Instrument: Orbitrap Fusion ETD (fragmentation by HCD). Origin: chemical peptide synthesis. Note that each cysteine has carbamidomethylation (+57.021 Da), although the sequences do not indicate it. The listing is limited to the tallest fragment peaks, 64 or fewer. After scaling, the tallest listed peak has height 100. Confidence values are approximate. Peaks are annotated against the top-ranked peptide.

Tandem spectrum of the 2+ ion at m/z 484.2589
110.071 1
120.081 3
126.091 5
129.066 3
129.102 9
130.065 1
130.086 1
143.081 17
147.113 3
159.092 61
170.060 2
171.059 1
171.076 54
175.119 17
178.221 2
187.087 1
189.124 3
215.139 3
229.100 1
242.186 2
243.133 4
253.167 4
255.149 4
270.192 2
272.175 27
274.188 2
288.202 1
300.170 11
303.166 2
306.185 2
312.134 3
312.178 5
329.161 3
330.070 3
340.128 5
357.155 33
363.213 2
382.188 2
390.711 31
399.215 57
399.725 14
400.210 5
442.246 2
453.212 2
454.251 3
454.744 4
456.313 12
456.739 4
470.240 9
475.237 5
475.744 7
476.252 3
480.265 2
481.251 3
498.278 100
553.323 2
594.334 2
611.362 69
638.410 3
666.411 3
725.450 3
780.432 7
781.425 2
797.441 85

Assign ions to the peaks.
110.07: imm. H, 143.08: a1, 159.09: imm. W, 171.08: b1, 175.12: y1, 272.18: WI-CO internal, 300.17: WI internal, 306.19: y5++, 312.18: y2, 329.16: a2, 340.13: b2-NH3, 357.16: b2, 390.71: y6-NH3++, 442.25: a3, 453.21: b3-NH3, 470.24: b3, 475.74: parent-NH3++, 480.27: y4-H2O, 481.25: y4-NH3, 498.28: y4, 594.33: y5-NH3, 611.36: y5, 797.44: y6

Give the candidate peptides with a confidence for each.
[+42.0106]-QWIVSHR (prob. 0.85)